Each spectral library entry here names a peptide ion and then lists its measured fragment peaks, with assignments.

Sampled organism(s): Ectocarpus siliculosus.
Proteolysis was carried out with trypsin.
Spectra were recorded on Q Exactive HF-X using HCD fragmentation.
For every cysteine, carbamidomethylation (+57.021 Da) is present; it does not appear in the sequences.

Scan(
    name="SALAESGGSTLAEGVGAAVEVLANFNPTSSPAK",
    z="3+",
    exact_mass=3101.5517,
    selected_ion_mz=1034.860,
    mz=np.array([229.119, 272.161, 299.172, 300.155, 315.203, 328.188, 343.200, 402.236, 428.217, 454.231, 472.241, 485.235, 489.269, 559.272, 584.307, 616.291, 665.830, 673.316, 685.326, 687.368, 694.340, 723.383, 729.860, 756.372, 760.349, 765.376, 784.388, 801.411, 814.911, 815.411, 843.387, 861.397, 868.432, 895.429, 897.444, 948.478, 956.471, 966.467, 974.479, 988.488, 1021.495, 1027.500, 1045.507, 1062.522, 1116.528, 1117.507, 1133.560, 1166.581, 1174.558, 1229.611, 1231.590, 1246.645, 1260.604, 1301.647, 1312.640, 1330.652, 1345.714, 1457.739, 1458.715, 1474.757, 1529.747, 1573.827, 1645.855, 1772.925]),
    intensity=np.array([176, 262, 76, 94, 357, 80, 177, 229, 86, 83, 222, 75, 96, 111, 84, 134, 105, 92, 113, 595, 241, 104, 242, 76, 87, 223, 123, 507, 93, 109, 128, 80, 122, 258, 76, 409, 160, 194, 155, 91, 75, 112, 215, 797, 171, 87, 1000, 97, 135, 89, 185, 624, 91, 97, 78, 160, 275, 83, 150, 335, 115, 137, 89, 112]),
    assignment=["int VE", "b3", "int LAN", "int AVE", "y3", "int VEV", "b4", "y4", "", "b5-H2O", "b5", "", "y5", "b6", "", "b7", "", "b8", "", "y7", "", "", "", "", "b9", "", "y8-NH3", "y8", "", "", "b10-H2O", "b10", "", "", "", "y9", "b11-H2O", "", "b11", "", "", "b12-H2O", "", "y10", "y11-NH3", "", "y11", "", "b13", "y12-NH3", "b14", "y12", "", "", "b15-H2O", "b15", "y13", "y14-NH3", "b17", "y14", "b18", "y15", "", "y18"]
)
Estimated confidence: 0.99

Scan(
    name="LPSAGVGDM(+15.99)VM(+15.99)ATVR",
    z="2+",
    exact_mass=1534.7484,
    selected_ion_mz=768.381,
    mz=np.array([120.081, 129.103, 136.076, 147.113, 157.097, 159.077, 167.082, 175.119, 183.150, 185.092, 202.107, 211.144, 216.099, 238.119, 256.130, 280.166, 284.187, 287.172, 298.176, 313.151, 341.219, 351.203, 369.215, 375.237, 384.225, 394.210, 398.240, 412.220, 426.234, 446.272, 485.287, 497.309, 525.304, 529.309, 567.365, 584.272, 593.308, 620.309, 647.842, 679.841, 692.379, 702.838, 704.386, 711.840, 727.384, 736.384, 759.381, 775.414, 839.413, 883.464, 890.438, 947.462, 954.438, 1011.460, 1039.555, 1046.534, 1103.553, 1110.538, 1167.551, 1174.594, 1197.632, 1238.590, 1261.620, 1325.621]),
    intensity=np.array([117, 542, 94, 110, 117, 99, 108, 323, 543, 254, 226, 466, 120, 228, 278, 110, 174, 103, 310, 313, 209, 152, 200, 106, 213, 93, 119, 389, 155, 167, 132, 403, 274, 95, 125, 122, 166, 88, 124, 740, 115, 105, 189, 1000, 92, 917, 127, 139, 163, 201, 130, 902, 159, 880, 95, 172, 390, 197, 387, 155, 103, 162, 408, 330]),
    assignment=["", "int GV-CO", "", "", "int GV", "int SA", "int PS-H2O", "y1", "a2", "int PS", "", "b2", "int SAG", "int PSA-H2O", "int PSA", "b3-H2O", "", "", "b3", "int PSAG", "a4", "b4-H2O", "b4", "y3", "", "", "a5", "int PSAGV", "b5", "y4", "", "a6", "b6", "y5-CH4SO", "", "", "y5", "", "", "y14-CH4SO++", "y6", "y14-H2O++", "", "y14++", "", "parent-CH4SO++", "parent-H2O++", "y7-CH4SO", "y7", "", "y8-CH4SO", "y9-CH4SO", "y8", "y9", "", "y10-CH4SO", "y11-CH4SO", "y10", "y11", "y12-CH4SO", "", "y12", "y13-CH4SO", "y13"]
)
Estimated confidence: 0.99